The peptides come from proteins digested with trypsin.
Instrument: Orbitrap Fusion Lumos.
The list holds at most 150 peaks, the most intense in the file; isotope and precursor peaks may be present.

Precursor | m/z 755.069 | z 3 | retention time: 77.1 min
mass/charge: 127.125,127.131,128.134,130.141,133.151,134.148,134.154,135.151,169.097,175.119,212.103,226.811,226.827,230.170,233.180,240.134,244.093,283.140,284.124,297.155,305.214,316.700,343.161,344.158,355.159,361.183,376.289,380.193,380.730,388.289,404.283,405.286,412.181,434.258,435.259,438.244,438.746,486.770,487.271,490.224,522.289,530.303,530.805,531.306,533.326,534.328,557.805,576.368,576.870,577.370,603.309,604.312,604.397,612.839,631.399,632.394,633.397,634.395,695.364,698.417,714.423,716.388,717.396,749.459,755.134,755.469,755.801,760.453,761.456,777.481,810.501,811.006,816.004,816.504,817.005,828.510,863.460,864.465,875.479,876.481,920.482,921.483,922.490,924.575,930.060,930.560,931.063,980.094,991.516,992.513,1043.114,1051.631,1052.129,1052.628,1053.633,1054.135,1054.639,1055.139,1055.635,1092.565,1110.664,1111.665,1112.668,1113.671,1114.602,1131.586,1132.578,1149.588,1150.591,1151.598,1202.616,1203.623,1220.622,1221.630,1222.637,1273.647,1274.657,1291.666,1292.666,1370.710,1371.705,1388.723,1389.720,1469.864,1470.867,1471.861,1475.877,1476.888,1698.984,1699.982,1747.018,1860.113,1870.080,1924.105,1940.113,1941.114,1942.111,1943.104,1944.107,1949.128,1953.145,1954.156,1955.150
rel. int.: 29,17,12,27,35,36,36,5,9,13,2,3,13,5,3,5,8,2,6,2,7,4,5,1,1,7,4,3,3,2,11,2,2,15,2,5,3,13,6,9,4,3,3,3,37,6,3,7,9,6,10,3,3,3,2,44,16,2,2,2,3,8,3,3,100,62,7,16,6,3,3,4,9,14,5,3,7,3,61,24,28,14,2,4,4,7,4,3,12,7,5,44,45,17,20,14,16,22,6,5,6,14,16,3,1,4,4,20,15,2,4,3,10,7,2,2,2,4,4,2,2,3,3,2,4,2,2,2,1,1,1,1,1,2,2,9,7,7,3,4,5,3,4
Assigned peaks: 127.125 -> reporter; 127.131 -> reporter; 128.134 -> reporter; 130.141 -> reporter; 133.151 -> reporter; 134.148 -> reporter; 134.154 -> reporter; 135.151 -> reporter; 169.097 -> internal-PA; 175.119 -> y1; 240.134 -> internal-PAA; 244.093 -> internal-QD; 284.124 -> internal-DPA; 297.155 -> internal-PAAG; 305.214 -> intact tag; 343.161 -> internal-VQD; 344.158 -> y3-NH3; 355.159 -> internal-DPAA; 361.183 -> y3; 412.181 -> internal-QDPA; 434.258 -> b1; 435.259 -> b1+i; 490.224 -> y4; 533.326 -> b2; 534.328 -> b2+i; 603.309 -> y5; 604.312 -> y5+i; 604.397 -> a3; 632.394 -> b3; 633.397 -> b3+i; 634.395 -> b3+2i; 716.388 -> y6; 717.396 -> y6+i; 760.453 -> b4; 761.456 -> b4+i; 863.460 -> y7; 864.465 -> y7+i; 875.479 -> b5; 876.481 -> b5+i; 920.482 -> y8; 921.483 -> y8+i; 922.490 -> y8+2i; 991.516 -> y9; 992.513 -> y9+i; 1092.565 -> y10; 1114.602 -> b8; 1131.586 -> y11-H2O; 1149.588 -> y11; 1150.591 -> y11+i; 1151.598 -> y11+2i; 1202.616 -> y12-H2O; 1203.623 -> y12-H2O+i; 1220.622 -> y12; 1221.630 -> y12+i; 1222.637 -> y12+2i; 1273.647 -> y13-H2O; 1274.657 -> y13-H2O+i; 1291.666 -> y13; 1292.666 -> y13+i; 1370.710 -> y14-H2O; 1371.705 -> y14-H2O+i; 1388.723 -> y14; 1389.720 -> y14+i
Leading candidate: (tmtpro)-EVVQDPAAGTAGFLIEADR (secure, 99%)
Modified residues: a TMTpro tag on the N-terminus; Molecular formula: C93[13C]7H160N24[15N]2O33; Theoretical neutral mass: 2262.1817 Da; Bonds covered: 17 of 18; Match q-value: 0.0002; Precursor neutral mass: 2262.185 Da; Order taken from the database: A17-D18